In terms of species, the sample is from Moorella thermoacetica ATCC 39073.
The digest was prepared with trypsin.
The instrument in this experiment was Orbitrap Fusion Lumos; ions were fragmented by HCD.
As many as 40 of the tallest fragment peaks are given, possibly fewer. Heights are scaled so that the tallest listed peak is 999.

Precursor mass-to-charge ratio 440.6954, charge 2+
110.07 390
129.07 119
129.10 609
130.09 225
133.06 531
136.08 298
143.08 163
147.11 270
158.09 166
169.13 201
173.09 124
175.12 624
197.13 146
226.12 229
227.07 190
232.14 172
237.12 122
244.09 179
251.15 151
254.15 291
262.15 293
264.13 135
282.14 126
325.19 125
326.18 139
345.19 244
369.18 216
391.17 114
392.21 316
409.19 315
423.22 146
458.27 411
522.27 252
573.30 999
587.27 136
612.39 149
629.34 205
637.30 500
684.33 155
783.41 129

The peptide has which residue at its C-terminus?
R, that is, arginine.

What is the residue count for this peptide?
Its length is 7 residues.

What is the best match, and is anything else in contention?
DQDIM[Oxidation]SR (high, 99%)

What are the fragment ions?
158.09 y1-NH3+; 175.12 y1+; 227.07 b2-NH3+; 244.09 b2+; 262.15 y2+; 345.19 y3-CH4SO+; 391.17 y3-H2O+; 409.19 y3+; 458.27 y4-CH4SO+; 522.27 y4+; 573.30 y5-CH4SO+; 637.30 y5+

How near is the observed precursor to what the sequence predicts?
Error in ppm: +0.7 (calculated m/z 440.6951).

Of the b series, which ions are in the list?
b2.

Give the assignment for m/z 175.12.
Peak m/z 175.12 -> y1+: the last residue (R), charge 1+.